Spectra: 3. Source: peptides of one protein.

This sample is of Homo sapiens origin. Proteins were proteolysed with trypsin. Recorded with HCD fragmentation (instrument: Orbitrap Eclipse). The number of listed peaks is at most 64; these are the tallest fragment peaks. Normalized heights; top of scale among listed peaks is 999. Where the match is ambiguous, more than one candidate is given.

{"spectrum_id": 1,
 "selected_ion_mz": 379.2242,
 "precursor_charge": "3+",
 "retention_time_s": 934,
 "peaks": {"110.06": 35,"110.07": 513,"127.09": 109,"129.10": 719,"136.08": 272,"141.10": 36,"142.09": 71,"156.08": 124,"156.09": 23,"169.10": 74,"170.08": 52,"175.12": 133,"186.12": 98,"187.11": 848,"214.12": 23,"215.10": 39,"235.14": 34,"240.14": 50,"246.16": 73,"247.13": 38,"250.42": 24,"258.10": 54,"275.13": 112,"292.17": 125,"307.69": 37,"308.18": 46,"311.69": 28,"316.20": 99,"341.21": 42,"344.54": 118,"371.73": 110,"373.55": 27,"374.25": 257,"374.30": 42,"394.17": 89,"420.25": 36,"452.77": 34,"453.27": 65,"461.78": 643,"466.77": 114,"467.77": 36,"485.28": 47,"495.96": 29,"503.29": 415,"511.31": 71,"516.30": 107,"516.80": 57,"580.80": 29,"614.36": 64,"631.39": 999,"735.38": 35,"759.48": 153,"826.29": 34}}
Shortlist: {"NVYKKEKAR": "near certain"}
Fragment matches: 175.12 -> y1 | 246.16 -> y2 | 374.25 -> y3 | 503.29 -> y4 | 631.39 -> y5 | 316.20 -> y5²⁺ | 759.48 -> y6 | 461.78 -> y7²⁺ | 511.31 -> y8²⁺ | 341.21 -> y8³⁺ | 214.12 -> b2 | 485.28 -> y4-H2O | 614.36 -> y5-NH3 | 307.69 -> y5-NH3²⁺ | 371.73 -> y6-NH3²⁺ | 452.77 -> y7-H2O²⁺ | 453.27 -> y7-NH3²⁺ | 308.18 -> b5-H2O²⁺ | 186.12 -> a2 | 373.55 -> prec-NH3³⁺ | 292.17 -> internal YK | 136.08 -> immonium Y

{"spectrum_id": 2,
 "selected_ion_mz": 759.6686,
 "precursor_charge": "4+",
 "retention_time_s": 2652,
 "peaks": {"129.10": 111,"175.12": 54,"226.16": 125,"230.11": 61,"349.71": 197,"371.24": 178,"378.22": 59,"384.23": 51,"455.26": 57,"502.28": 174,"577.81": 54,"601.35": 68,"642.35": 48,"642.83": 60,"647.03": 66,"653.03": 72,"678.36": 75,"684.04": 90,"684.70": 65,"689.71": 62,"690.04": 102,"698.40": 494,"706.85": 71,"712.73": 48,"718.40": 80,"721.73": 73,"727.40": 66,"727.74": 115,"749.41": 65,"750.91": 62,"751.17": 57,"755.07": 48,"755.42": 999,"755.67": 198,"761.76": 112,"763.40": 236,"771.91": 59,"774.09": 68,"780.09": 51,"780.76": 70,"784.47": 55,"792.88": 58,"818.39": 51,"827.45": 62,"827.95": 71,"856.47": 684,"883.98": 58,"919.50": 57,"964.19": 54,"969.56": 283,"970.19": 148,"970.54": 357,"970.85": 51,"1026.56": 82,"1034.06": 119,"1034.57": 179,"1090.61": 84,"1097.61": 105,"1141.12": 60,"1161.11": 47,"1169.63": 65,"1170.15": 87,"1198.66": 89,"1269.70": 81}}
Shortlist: {"KPSAPKKGDSSAEELKLATQLTGPVMPVR": "near certain"}
Fragment matches: 175.12 -> y1 | 371.24 -> y3 | 502.28 -> y4 | 601.35 -> y5 | 698.40 -> y6 | 349.71 -> y6²⁺ | 755.42 -> y7 | 378.22 -> y7²⁺ | 856.47 -> y8 | 969.56 -> y9 | 1097.61 -> y10 | 1198.66 -> y11 | 1269.70 -> y12 | 226.16 -> b2 | 384.23 -> b4 | 455.26 -> b9²⁺ | 577.81 -> b12²⁺ | 706.85 -> b14²⁺ | 763.40 -> b15²⁺ | 827.45 -> b16²⁺ | 883.98 -> b17²⁺ | 919.50 -> b18²⁺ | 647.03 -> b19³⁺ | 1034.06 -> b20²⁺ | 689.71 -> b20³⁺ | 1090.61 -> b21²⁺ | 727.40 -> b21³⁺ | 1141.12 -> b22²⁺ | 1169.63 -> b23²⁺ | 780.09 -> b23³⁺ | 1161.11 -> b23-NH3²⁺ | 230.11 -> internal TQ | 690.04 -> b20³⁺ M+1 | 827.95 -> b16²⁺ M+1 | 1034.57 -> b20²⁺ M+1

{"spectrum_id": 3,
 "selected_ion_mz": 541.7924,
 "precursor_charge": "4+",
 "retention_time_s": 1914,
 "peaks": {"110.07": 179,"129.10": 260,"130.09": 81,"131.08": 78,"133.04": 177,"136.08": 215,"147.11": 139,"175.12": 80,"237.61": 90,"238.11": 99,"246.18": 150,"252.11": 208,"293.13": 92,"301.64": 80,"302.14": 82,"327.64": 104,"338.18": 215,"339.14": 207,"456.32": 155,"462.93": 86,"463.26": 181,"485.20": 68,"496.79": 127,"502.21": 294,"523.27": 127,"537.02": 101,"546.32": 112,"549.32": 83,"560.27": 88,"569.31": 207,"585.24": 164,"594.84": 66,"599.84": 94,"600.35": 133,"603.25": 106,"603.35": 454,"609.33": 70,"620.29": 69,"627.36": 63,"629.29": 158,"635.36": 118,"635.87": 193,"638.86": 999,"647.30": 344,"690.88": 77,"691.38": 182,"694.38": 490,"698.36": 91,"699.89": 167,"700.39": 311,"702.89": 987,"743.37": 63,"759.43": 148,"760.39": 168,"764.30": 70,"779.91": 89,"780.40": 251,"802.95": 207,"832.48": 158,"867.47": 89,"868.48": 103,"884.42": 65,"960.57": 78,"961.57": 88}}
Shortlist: {"NKSTESLQANVQRLKEYR": "near certain"}
Fragment matches: 175.12 -> y1 | 338.18 -> y2 | 496.79 -> y7²⁺ | 546.32 -> y8²⁺ | 603.35 -> y9²⁺ | 638.86 -> y10²⁺ | 702.89 -> y11²⁺ | 759.43 -> y12²⁺ | 802.95 -> y13²⁺ | 867.47 -> y14²⁺ | 560.27 -> b5 | 647.30 -> b6 | 760.39 -> b7 | 691.38 -> y5-NH3 | 594.84 -> y9-NH3²⁺ | 694.38 -> y11-NH3²⁺ | 629.29 -> b6-H2O | 136.08 -> immonium Y

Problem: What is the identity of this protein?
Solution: Large ribosomal subunit protein eL13 (RPL13, P26373).

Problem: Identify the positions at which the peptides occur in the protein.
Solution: NKSTESLQANVQRLKEYR (104-121), KPSAPKKGDSSAEELKLATQLTGPVMPVR (130-158), NVYKKEKAR (159-167).

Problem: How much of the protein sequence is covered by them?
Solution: 56 of 211 residues covered (27%).